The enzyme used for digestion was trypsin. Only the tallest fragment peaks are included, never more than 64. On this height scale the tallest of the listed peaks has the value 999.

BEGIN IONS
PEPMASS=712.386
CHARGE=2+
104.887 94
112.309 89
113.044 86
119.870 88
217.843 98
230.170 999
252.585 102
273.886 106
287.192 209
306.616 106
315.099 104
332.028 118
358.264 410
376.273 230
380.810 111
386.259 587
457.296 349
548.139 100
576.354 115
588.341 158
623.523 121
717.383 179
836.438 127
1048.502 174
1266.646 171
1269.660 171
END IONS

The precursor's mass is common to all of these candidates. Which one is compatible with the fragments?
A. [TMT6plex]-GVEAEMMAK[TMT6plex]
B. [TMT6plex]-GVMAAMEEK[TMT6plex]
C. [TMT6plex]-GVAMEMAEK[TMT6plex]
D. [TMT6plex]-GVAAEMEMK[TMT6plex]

Option C. The number of matched b and y ions is 4 for A, 6 for B, 9 for C and 5 for D.

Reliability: very strong
Labelled peaks: 230.17 intact tag, 287.19 b1, 358.26 a2, 376.27 y1, 386.26 b2, 457.30 b3, 576.35 y3, 588.34 b4, 717.38 b5, 836.44 y5, 1048.50 b8